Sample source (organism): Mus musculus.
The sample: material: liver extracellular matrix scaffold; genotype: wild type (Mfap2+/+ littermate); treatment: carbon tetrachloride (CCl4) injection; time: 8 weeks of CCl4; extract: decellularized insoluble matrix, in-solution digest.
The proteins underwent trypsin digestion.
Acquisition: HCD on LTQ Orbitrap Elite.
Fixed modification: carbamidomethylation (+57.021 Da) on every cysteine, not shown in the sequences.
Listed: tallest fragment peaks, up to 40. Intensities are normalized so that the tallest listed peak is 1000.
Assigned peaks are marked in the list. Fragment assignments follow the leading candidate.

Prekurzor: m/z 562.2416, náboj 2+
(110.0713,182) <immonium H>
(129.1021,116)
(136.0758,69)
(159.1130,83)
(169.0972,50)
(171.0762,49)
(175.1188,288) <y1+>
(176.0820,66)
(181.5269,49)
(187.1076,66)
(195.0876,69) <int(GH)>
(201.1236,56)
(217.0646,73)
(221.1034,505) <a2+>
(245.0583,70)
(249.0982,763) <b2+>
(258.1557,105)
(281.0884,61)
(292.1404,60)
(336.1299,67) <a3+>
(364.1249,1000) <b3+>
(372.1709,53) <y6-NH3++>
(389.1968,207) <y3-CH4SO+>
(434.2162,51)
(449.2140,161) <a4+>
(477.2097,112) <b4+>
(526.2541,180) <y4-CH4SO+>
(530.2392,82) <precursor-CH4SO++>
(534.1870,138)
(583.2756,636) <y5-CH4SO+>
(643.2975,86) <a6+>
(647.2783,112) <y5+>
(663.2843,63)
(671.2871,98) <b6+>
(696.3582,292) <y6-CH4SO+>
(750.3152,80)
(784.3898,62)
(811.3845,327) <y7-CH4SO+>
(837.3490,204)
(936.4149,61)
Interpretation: (pyro)-QHDLGHM(ox)MR
Reliability: toss-up, 50%
Other possibilities: (pyro)-QHDLGHMM(ox)R, toss-up, 45%
Too few site-determining ions to place the modification firmly.
Protein match: Fibronectin (Fn1, P11276); Position in protein: 487-495; Species: Mus musculus; Precursor neutral mass: 1122.469 Da